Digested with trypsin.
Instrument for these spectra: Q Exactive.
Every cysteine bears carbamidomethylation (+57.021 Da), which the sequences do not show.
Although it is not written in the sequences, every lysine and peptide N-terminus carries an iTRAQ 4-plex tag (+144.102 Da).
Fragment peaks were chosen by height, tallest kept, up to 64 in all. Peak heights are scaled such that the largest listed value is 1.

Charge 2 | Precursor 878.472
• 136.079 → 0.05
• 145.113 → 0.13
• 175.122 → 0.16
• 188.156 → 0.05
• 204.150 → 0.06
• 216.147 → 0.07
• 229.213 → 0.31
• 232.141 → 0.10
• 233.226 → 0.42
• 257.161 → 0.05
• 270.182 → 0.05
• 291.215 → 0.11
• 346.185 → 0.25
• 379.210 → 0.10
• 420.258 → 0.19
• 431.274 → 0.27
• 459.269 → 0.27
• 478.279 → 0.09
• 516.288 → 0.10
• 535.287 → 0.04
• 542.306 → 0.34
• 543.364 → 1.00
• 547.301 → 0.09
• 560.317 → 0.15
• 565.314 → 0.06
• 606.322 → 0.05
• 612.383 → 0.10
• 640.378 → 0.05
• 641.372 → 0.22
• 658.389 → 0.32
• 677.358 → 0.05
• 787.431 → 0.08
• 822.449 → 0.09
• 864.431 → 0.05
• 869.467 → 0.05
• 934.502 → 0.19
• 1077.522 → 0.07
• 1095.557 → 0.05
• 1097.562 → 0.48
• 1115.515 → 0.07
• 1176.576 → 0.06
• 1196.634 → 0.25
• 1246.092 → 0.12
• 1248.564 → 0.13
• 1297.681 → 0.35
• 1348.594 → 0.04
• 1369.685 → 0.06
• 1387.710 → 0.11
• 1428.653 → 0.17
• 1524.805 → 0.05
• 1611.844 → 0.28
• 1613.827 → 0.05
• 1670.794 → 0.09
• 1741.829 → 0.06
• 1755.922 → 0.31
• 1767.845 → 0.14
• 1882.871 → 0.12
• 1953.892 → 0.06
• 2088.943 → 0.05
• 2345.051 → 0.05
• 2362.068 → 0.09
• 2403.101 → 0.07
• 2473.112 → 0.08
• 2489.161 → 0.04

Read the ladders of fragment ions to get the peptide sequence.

Taking the precursor at m/z 878.472 with its charge of 2+, we get a neutral mass of 1754.929 Da.

y ladder as read from the C-terminus, with water plus a proton (19.018) as the base:
y(n) 543.364: +524.346 = unidentified residues
y(n) 658.389: +115.025 = a gap consistent with D
y(n) 787.431: +129.042 = E
y(n) 934.502: +147.071 = F
y(n) 1097.562: +163.060 = Y
y(n) 1196.634: +99.072 = V
y(n) 1297.681: +101.047 = T
y(n) 1524.805: +227.124 = a gap that fits A + R, or L/I + N, or Q + V (order open)
Last y ion to MH+: 231.13 = S with the terminal +144.10

Stepping through the b ions from the N-terminus, beginning from a proton (1.007):
b1 232.141: +231.134 = S with the terminal +144.10
b2 346.185: +114.044 = N
b3 459.269: +113.084 = L/I
b4 560.317: +101.048 = T
b6 822.449: +262.132 = a gap that fits V + Y (order open)
b(n) 1369.685: +547.236 = unidentified residues
From the end of the b ladder to the whole peptide (MH+, less water): 368.24 = unidentified residues

Between the cleavages of b 1369.685 and y 543.364, by the precursor mass: 156.11 = a gap that fits R, or G + V (order open)

Sequence with mass gaps: SNLTVYFE<115.025><156.11><368.24>. L stands for leucine or isoleucine, which have the same mass.

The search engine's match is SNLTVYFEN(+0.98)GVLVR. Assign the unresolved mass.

N(+0.98) weighs 115.027, for the gap of 115.025.
GV weighs 156.090, for the gap of 156.11.
LVR weighs 368.254, for the gap of 368.24.
Peptide mass: 1754.932 Da (calculated).

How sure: 99%
Peaks accounted for:
232.141 → b1+
257.161 → y2-NH3+
270.182 → internal GVL
346.185 → b2+
431.274 → a3+
459.269 → b3+
542.306 → b4-H2O+
543.364 → y5+
560.317 → b4+
641.372 → b5-H2O+
658.389 → y6+
787.431 → y7+
822.449 → b6+
869.467 → parent-H2O++
934.502 → y8+
1097.562 → y9+
1196.634 → y10+
1297.681 → y11+
1369.685 → b11+
1524.805 → y13+